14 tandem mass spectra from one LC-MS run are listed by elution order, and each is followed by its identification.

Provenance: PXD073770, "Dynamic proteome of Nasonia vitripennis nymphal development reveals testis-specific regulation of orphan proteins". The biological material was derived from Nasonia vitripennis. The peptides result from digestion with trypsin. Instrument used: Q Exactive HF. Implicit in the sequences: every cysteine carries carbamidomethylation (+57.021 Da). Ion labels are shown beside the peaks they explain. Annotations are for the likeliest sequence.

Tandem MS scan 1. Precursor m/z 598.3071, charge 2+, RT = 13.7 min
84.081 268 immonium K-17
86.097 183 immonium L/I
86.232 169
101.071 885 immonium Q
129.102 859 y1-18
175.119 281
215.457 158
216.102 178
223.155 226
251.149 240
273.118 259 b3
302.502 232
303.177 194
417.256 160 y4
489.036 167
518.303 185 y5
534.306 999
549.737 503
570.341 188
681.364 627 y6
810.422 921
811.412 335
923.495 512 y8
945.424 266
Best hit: GSQIEYTGGRK, 99%
Modified residues: none
Source protein: Protein disulfide-isomerase (100121753, A0A7M7G6G1)

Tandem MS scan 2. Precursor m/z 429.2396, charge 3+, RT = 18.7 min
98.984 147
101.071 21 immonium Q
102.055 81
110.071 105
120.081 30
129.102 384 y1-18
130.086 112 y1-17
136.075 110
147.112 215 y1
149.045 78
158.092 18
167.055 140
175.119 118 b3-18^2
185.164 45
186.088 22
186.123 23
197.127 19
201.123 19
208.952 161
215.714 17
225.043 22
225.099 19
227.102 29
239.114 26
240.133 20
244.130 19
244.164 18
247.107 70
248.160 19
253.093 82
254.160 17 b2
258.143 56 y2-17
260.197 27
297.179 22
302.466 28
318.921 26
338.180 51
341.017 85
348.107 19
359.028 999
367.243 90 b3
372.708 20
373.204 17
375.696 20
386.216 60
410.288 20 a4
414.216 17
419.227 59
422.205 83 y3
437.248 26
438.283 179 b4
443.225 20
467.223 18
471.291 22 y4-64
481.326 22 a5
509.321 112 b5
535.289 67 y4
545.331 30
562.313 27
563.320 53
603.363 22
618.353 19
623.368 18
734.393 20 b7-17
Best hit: RPLAANQLM(+15.99)QK, 99%
Modified residues: oxidation on M9
Source protein: glutaryl-CoA dehydrogenase (ETF) (A0A7M7QK43)

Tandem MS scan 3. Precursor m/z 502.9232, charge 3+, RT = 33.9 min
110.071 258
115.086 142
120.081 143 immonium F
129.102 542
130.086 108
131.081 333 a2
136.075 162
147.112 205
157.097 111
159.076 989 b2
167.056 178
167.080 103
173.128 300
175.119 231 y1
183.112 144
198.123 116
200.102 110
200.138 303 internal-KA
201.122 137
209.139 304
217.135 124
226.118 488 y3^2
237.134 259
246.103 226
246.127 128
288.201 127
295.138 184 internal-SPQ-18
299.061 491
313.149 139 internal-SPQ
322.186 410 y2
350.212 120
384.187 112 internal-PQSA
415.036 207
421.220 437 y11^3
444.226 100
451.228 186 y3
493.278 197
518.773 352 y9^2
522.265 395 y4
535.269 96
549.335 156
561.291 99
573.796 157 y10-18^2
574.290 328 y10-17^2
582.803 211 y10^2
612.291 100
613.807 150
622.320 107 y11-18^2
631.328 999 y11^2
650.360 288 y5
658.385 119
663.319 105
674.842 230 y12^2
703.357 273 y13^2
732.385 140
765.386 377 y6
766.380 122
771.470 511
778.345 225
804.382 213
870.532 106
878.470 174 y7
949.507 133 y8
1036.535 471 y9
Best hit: TGSPQSAIDKAEFR, 99%
Modified residues: none
Source protein: Acylphosphatase (100123723, A0A7M7G8Q4)

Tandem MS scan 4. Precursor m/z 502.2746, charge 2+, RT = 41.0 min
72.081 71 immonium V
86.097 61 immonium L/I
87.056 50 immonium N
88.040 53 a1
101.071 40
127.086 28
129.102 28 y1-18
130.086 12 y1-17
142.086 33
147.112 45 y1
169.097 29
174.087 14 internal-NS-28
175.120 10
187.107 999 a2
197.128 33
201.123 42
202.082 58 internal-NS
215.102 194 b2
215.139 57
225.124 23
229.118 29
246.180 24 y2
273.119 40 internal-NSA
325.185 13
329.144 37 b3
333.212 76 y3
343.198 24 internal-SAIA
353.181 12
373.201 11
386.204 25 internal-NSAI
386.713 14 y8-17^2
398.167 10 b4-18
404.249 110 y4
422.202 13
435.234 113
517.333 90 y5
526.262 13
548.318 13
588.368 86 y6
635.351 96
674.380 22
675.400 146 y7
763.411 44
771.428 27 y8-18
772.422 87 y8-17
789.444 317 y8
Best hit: DVNSAIASVK, 99%
Modified residues: none
Probably co-isolated: ELQSLPYR (2+, m/z 503.27): y1 175.120, y3 435.234, y4 548.318, y5 635.351, y6 763.411

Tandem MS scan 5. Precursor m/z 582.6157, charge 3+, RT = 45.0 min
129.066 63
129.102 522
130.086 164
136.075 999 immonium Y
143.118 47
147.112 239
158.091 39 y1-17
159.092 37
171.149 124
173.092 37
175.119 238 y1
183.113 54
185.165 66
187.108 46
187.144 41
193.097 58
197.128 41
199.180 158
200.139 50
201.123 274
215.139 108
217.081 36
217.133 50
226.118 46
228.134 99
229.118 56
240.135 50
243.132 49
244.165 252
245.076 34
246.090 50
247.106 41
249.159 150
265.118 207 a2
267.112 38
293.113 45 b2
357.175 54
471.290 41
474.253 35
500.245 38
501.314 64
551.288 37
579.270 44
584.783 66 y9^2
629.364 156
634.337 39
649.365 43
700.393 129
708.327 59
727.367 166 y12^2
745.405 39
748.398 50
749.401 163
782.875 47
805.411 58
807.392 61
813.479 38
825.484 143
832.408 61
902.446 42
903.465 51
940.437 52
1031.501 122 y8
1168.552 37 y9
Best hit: YEATLHENEELLER, 90%
Modified residues: none
Probably co-isolated: SETKVTADVIAASPNLK (3+, m/z 581.99): y1 147.112, b2 217.081, y4 471.290, y6 629.364, y7 700.393, y8 813.479, b8 832.408

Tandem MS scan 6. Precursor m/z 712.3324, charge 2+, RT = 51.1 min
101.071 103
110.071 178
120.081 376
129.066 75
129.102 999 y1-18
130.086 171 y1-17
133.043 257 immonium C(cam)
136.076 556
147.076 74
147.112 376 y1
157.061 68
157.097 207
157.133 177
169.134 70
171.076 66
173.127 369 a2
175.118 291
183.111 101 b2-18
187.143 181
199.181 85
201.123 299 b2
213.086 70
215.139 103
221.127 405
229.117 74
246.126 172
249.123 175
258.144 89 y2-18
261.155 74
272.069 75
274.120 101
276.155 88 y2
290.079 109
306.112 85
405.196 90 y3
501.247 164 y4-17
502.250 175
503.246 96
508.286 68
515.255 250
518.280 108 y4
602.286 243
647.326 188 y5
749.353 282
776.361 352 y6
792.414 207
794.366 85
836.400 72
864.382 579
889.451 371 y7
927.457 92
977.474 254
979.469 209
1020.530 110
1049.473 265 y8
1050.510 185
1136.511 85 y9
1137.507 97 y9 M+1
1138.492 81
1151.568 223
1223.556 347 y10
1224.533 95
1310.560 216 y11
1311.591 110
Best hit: LSSSCLEELEEK, 99%
Modified residues: only the fixed ones
Source protein: MYND-type domain-containing protein (A0A7M7Q448)
Probably co-isolated: GVECIDFSPNER (2+, m/z 711.82): b2 157.097, y1 175.118, y4 515.255, y5 602.286, y6 749.353, y7 864.382

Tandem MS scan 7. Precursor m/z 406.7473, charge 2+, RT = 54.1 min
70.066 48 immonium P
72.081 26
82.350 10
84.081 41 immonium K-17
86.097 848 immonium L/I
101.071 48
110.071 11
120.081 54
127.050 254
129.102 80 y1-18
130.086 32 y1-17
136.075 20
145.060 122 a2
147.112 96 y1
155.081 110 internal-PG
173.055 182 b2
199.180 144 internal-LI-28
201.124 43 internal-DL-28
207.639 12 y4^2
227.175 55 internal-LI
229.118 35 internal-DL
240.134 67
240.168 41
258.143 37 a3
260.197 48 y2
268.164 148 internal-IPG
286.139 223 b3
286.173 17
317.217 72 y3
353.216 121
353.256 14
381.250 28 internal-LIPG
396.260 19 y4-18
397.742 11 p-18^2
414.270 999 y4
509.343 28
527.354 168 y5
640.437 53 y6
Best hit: GDLIPGIK, 99%
Modified residues: none

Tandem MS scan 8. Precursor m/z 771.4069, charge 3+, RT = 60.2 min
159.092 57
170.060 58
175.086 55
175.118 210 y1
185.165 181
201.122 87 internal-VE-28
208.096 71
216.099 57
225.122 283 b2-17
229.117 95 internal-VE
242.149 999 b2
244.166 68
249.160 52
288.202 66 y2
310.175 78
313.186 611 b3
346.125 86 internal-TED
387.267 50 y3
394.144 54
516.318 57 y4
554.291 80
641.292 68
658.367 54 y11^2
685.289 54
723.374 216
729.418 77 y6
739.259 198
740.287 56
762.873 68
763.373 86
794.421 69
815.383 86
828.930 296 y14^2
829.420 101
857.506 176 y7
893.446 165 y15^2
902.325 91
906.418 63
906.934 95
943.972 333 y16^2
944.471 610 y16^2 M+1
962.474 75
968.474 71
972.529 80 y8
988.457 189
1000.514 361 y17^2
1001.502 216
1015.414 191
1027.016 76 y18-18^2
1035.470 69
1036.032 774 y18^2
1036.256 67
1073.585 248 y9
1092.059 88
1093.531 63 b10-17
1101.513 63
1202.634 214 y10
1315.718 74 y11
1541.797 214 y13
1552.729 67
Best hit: LQALTEDPELETDKNVEVIR, 99%
Modified residues: none
Source protein: Protein kintoun (A0A7M7G7D8)

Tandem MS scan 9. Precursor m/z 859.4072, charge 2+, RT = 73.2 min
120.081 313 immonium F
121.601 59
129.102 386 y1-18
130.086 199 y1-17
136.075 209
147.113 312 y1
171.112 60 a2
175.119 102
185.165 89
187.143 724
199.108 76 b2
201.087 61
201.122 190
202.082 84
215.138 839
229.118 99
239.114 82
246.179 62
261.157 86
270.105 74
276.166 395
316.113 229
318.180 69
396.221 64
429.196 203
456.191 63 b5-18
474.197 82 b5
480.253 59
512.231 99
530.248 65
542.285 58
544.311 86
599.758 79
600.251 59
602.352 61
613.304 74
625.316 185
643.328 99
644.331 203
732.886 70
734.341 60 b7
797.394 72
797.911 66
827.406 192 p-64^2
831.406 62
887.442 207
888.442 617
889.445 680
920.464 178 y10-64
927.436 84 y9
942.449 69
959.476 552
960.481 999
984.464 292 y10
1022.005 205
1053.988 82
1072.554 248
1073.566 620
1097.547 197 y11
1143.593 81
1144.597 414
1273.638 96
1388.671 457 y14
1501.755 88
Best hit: TPMGSFLGSLSSM(+15.99)SATK, 90%
Modified residues: oxidation on M13
Source protein: acetyl-CoA C-acetyltransferase (100117970, A0A7M7Q6S2)
Probably co-isolated: TLIDEAIAGNDQDLVK (2+, m/z 857.95): b2 215.138, y2 246.179, y5 602.352, b6 643.328, y8 888.442, y9 959.476, y10 1072.554, y11 1143.593

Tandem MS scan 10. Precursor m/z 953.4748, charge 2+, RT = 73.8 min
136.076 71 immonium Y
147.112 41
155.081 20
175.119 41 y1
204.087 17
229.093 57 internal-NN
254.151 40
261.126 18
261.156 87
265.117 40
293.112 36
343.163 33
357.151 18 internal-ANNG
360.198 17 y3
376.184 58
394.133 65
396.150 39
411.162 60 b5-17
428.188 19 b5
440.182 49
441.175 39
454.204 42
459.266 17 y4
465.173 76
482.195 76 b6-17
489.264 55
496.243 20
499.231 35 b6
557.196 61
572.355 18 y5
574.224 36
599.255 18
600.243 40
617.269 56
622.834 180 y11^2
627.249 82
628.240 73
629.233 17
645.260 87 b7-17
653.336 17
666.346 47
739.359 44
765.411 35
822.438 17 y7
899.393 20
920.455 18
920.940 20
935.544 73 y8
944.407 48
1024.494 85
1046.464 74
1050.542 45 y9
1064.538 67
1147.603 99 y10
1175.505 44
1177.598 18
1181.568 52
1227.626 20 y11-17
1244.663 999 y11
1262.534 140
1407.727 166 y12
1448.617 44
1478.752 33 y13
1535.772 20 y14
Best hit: AANNGAYPPDLSYIVNAR, 99%
Modified residues: none
Source protein: Cytochrome c1 (A0A7M7TDP1)

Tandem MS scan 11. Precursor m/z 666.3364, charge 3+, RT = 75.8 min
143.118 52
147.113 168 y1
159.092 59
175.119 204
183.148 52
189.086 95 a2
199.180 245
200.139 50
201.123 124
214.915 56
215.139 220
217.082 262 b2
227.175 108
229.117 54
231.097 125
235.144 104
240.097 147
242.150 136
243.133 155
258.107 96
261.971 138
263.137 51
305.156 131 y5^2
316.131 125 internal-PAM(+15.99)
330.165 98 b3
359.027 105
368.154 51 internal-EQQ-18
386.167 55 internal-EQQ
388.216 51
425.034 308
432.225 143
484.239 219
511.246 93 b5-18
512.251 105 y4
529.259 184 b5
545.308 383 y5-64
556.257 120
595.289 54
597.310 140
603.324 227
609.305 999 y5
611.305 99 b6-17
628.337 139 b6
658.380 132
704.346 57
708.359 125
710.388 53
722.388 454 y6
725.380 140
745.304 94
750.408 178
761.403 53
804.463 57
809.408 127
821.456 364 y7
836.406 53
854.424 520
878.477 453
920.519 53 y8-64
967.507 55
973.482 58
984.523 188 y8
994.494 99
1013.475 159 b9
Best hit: SEIQAVEQQYVIPAM(+15.99)FK, 90%
Modified residues: oxidation on M15
Source protein: Cytoplasmic aconitate hydratase (A0A7M7TAC9)

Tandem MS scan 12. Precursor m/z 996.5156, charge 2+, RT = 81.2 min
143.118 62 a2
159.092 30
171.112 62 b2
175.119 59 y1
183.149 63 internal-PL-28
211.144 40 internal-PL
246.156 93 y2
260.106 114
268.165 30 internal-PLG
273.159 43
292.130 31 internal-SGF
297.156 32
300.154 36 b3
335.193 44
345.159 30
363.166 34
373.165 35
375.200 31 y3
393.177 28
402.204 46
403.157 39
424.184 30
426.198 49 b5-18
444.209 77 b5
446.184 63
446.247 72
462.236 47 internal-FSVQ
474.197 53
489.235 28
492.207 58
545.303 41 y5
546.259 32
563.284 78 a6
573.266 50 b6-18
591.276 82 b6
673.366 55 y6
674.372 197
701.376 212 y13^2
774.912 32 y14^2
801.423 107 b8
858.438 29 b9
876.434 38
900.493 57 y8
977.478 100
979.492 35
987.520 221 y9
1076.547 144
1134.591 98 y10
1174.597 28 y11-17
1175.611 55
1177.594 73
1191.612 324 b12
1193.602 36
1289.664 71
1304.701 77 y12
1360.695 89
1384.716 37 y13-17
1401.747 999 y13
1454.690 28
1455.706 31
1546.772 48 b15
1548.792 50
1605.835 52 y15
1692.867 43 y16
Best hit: AVESGFPLGFSVQQVAEAR, 99%
Modified residues: none
Source protein: Putative hydroxypyruvate isomerase (100117959, A0A7M7G975)

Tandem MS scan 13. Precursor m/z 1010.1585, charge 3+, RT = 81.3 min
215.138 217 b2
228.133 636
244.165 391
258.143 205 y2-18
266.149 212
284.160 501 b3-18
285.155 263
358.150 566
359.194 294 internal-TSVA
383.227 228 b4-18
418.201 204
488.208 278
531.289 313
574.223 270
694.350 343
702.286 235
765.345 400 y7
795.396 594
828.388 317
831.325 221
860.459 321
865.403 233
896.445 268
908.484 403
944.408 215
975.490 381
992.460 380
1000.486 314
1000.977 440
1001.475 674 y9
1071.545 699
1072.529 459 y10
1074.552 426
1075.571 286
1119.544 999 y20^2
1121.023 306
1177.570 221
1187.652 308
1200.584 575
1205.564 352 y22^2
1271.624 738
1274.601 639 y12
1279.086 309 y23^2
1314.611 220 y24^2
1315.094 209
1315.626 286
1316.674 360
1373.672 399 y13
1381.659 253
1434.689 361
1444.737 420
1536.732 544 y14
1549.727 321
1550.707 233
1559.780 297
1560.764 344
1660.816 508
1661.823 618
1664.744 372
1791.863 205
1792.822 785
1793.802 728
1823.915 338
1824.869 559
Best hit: ITSVAFGDPQFDTLYVTTAHVGMTAEEK, 90%
Modified residues: none
Source protein: Regucalcin (100113493, A0A7M7R298)

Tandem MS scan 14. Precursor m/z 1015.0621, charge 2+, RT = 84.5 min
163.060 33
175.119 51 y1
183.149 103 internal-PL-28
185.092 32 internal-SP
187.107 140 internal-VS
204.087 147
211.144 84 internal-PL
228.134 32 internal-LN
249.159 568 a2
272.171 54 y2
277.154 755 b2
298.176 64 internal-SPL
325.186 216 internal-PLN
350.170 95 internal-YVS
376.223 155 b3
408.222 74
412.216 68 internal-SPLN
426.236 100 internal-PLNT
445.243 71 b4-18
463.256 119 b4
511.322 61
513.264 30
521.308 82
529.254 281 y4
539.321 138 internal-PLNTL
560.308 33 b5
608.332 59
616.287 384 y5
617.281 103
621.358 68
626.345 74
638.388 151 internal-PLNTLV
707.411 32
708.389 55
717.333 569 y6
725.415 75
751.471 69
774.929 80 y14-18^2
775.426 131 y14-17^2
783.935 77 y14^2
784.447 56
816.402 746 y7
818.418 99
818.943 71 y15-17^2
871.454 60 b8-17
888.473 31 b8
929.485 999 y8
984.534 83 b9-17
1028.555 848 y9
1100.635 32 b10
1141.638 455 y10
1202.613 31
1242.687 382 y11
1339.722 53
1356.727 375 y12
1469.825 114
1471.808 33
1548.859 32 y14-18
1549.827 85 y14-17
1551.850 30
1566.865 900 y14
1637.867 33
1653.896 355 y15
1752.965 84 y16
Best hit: LYVSPLNTLVIVTSPCPR, 99%
Modified residues: only the fixed ones
Source protein: Uncharacterized protein (A0A7M7HDN0)